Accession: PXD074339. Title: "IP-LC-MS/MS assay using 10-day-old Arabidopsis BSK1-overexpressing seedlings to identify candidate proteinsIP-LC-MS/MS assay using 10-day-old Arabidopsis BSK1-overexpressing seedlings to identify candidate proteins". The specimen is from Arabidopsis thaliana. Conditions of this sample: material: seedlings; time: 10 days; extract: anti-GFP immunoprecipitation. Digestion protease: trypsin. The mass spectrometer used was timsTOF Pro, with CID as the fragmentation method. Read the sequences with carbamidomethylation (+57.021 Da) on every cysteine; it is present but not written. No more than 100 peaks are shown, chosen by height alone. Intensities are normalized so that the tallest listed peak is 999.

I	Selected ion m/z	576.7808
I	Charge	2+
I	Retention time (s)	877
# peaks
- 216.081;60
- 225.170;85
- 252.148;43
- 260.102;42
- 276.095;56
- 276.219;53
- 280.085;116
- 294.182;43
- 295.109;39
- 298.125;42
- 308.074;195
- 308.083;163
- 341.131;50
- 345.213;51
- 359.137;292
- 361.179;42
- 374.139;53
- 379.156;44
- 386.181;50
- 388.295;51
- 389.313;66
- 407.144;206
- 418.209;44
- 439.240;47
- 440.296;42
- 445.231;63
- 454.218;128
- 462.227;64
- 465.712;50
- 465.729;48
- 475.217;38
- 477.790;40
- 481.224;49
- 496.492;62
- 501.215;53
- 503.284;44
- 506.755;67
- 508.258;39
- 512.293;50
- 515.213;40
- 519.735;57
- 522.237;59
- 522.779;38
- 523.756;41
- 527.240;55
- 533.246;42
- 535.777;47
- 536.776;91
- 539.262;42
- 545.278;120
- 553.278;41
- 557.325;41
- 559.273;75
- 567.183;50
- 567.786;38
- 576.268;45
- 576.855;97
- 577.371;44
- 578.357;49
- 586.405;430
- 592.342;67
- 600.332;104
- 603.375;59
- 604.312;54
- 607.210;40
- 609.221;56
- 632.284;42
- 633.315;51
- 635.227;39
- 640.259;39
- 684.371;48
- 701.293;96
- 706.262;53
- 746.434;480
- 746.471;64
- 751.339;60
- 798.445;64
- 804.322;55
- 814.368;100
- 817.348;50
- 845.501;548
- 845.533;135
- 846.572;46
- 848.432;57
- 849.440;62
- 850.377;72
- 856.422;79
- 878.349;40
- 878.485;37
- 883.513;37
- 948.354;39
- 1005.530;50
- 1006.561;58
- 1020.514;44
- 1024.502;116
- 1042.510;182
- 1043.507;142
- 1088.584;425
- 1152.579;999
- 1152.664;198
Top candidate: M[+15.9949]CVCPTLKK, 0.99
Modifications: oxidation on M1; Cleavages seen: 6 of 8; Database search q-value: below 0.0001; Source protein: 2S seed storage protein 5 (SESA5, Q9FH31); Residues: 112-120; Taxon: Arabidopsis thaliana; Measured neutral mass: 1151.547 Da; Residues the ladder does not order: P5-T6
Identified fragments:
845.50  y7
746.43  y6
586.41  y5
407.14  b3
308.07  b2
280.09  a2
814.37  b7-CH4SO
388.30  y3
567.18  b4
1005.53  y8
379.16  a3
878.35  b7
567.79  parent-H2O++